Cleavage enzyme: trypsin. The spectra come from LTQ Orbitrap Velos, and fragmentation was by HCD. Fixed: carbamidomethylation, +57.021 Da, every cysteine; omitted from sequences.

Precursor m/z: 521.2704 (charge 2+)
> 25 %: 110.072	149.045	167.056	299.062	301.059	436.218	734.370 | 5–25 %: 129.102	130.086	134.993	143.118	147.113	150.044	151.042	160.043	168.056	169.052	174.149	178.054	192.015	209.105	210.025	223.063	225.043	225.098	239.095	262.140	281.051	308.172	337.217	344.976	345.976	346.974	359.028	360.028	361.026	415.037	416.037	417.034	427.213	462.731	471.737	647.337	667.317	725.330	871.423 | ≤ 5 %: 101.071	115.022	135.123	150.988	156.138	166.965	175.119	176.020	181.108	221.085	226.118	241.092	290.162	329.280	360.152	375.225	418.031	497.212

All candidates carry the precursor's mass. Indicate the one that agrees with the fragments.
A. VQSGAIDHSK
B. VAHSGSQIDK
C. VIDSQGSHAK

B
The counts of b and y ions that match are 2 for A, 10 for B and 2 for C.

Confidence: firm
Peaks accounted for: immonium Q at 101.071, immonium H at 110.072, y1-H2O+ at 129.102, y1-NH3+ at 130.086, a2+ at 143.118, y1+ at 147.113, y2+ at 262.140, b3-H2O+ at 290.162, b3+ at 308.172, SGSQ internal at 360.152, y3+ at 375.225, y8-H2O++ at 427.213, y8++ at 436.218, y9-H2O++ at 462.731, y9++ at 471.737, y6+ at 647.337, b7+ at 667.317, y7+ at 734.370, y8+ at 871.423